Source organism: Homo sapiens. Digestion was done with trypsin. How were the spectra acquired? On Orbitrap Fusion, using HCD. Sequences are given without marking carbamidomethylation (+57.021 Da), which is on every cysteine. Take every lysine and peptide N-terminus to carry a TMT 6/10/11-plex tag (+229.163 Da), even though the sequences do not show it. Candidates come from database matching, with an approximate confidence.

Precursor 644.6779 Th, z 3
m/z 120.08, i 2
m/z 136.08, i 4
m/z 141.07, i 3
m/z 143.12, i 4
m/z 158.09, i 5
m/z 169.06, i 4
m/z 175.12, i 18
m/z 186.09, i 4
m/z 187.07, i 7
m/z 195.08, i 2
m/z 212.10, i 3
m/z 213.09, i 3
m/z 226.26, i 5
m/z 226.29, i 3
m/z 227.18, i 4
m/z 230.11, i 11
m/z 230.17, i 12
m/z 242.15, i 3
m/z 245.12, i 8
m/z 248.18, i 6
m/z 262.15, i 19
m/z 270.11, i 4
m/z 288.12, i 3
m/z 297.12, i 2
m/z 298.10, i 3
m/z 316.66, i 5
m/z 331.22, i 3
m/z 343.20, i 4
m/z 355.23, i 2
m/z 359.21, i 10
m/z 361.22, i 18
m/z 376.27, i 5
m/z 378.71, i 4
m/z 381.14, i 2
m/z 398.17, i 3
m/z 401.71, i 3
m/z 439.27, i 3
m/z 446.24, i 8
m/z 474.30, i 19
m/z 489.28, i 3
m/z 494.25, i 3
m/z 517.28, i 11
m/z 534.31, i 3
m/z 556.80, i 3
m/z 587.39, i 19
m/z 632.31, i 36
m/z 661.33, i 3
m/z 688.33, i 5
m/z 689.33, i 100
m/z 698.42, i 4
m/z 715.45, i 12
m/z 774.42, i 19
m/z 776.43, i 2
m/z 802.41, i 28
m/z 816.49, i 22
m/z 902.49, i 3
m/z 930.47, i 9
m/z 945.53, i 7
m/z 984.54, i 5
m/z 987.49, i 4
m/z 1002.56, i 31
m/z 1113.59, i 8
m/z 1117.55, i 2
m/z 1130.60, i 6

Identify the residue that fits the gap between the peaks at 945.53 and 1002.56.
For a gap of 57.03, the match is glycine (G), with residue mass 57.02.

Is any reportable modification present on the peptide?
Negative.

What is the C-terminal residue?
Arginine, R.

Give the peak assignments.
* 175.12 = y1 +R
* 262.15 = y2 +S
* 361.22 = y3 +V
* 474.30 = y4 +L
* 587.39 = y5 +L
* 715.45 = y6 +Q
* 816.49 = y7 +T
* 945.53 = y8 +E
* 1002.56 = y9 +G
* 359.21 = b1 +E
* 446.24 = b2 +S
* 517.28 = b3 +A
* 632.31 = b4 +D
* 689.33 = b5 +G
* 802.41 = b6 +L
* 930.47 = b7 +Q
* 987.49 = b8 +G
* 158.09 = y1-NH3
* 245.12 = y2-NH3
* 698.42 = y6-NH3
* 984.54 = y9-H2O
* 1113.59 = y10-NH3
* 556.80 = y10-H2O++
* 331.22 = a1
* 489.28 = a3
* 661.33 = a5
* 774.42 = a6
* 186.09 = int QG
* 187.07 = int AD
* 212.10 = int TQ-H2O
* 227.18 = int LL
* 230.11 = int TQ
* 242.15 = int LQ
* 270.11 = int GET-H2O
* 288.12 = int GET
* 343.20 = int TQL
* 355.23 = int QLL
* 230.17 = whole tag

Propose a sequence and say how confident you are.
ESADGLQGETQLLVSR, probability 0.99

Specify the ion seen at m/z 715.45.
For m/z 715.45, the assignment is y6: the last 6 residues (QLLVSR), charge 1+.

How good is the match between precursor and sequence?
Expected m/z 644.6794; deviation -2.3 ppm.

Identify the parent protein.
Proliferation marker protein Ki-67 (MKI67, P46013), residues 275 to 290.

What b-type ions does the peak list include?
b1, b2, b3, b4, b5, b6, b7 and b8.